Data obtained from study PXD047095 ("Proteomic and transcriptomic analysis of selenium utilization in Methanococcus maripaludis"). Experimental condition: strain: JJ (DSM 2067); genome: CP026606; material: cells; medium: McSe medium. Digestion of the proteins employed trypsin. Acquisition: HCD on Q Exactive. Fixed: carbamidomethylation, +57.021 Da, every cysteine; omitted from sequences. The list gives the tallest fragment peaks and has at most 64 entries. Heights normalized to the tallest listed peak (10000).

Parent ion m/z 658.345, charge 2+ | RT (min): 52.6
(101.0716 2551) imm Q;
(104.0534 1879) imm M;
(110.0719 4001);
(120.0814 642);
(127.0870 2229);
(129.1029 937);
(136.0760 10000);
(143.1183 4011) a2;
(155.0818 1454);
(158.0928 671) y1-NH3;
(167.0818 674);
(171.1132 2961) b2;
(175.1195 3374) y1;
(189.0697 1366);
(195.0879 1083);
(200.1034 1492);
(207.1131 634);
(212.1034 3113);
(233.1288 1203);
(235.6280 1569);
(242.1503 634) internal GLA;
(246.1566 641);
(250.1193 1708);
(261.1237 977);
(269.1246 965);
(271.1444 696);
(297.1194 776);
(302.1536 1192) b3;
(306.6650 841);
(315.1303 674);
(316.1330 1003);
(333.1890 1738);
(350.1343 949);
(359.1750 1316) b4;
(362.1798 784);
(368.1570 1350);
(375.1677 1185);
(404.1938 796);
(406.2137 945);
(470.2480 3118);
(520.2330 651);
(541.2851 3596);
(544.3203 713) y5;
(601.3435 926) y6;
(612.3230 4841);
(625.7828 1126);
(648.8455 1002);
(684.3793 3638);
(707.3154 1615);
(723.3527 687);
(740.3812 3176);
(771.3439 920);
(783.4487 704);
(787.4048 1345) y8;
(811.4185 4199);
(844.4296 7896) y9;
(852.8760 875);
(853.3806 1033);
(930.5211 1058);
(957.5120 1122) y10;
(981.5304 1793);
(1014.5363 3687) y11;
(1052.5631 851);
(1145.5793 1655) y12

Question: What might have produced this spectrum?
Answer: AVMGLGEGGGLAQR (99%)

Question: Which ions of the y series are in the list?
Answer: y1, y5, y6, y8, y9, y10, y11 and y12.